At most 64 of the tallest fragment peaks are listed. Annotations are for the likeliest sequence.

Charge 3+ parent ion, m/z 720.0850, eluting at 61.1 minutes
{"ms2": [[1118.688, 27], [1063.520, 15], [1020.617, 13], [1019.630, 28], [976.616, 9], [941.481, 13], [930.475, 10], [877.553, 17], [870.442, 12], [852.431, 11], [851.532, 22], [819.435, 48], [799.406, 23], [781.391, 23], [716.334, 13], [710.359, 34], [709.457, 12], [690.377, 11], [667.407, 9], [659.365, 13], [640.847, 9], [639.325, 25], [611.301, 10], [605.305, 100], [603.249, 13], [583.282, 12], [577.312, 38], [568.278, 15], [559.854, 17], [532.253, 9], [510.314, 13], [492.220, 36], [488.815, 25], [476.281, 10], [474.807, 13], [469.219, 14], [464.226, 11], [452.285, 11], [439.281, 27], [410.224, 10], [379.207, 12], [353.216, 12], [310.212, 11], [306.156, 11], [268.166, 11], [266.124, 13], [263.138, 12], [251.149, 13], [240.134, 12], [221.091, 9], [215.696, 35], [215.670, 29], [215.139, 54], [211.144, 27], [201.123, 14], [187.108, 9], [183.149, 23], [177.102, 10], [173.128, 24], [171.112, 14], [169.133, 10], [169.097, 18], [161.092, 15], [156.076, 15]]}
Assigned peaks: {"161.09": "y2 +AA", "799.41": "y8", "870.44": "y9 +A", "941.48": "y10 +A", "240.13": "b3 +AAP", "353.22": "b4 +I", "452.29": "b5 +V", "851.53": "b9", "1019.63": "b11 +PA", "510.31": "b11^2", "1118.69": "b12 +V", "559.85": "b12^2"}
Peptide: AAPIVKTVAPAVVAAPAHYVAAA [0.99]
Formula: C101H164N26O26 | Theoretical neutral mass: 2157.2310 Da | Error: +1.0 ppm | Bonds covered: 10 of 22 | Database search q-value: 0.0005 | From protein: Uncharacterized protein (HERILL_LOCUS5729, A0A7R8YRH1) | Residues: 87-109 | Organism: Hermetia illucens | Observed mass: 2157.233 Da | Order not shown by the fragments: A1-P3, K6-A9, P10-A11, P16-A21

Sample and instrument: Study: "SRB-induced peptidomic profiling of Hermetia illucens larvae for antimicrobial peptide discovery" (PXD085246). The sample material stems from Hermetia illucens. Recorded for this sample: material: whole larvae; time: fifth-instar larvae, 24 h after challenge; treatment: untreated control; extract: 8 M urea lysate, ultrafiltration filtrate (peptides). The peptides were analyzed without enzymatic digestion. Instrument and fragmentation method: Q Exactive HF-X, HCD.